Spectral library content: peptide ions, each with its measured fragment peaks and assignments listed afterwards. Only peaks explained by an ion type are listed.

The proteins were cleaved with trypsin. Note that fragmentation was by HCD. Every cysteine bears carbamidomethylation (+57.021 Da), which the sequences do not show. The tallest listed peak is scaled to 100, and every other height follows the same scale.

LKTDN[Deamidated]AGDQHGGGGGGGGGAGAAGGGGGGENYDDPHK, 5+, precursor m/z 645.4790
110.072 (7) (imm H)
129.066 (13) (internal AG)
129.103 (36) (y1-H2O)
147.113 (12) (y1)
186.088 (7) (internal GGA)
229.094 (7) (internal GGGG)
235.119 (27) (internal PH)
242.186 (11) (b2)
266.161 (7) (y2-H2O)
284.172 (13) (y2)
363.214 (14) (y3-H2O)
381.225 (100) (y3)
458.260 (6) (b4)
496.251 (14) (y4)
573.289 (11) (b5)
594.749 (10) (y11^2)
611.279 (20) (y5)
623.262 (7) (y12^2)
651.772 (14) (y13^2)
680.281 (21) (y14^2)
712.315 (13) (b16^2)
715.799 (10) (y15^2)
740.826 (9) (b17^2)
769.337 (7) (b18^2)
774.343 (22) (y6)
797.846 (52) (b19^2)
852.870 (8) (b21-H2O^2)
861.877 (28) (b21^2)
888.384 (22) (y7)
897.395 (10) (b22^2)
1017.429 (8) (y8)
1074.450 (9) (y9)
1131.469 (10) (y10)
How sure: strong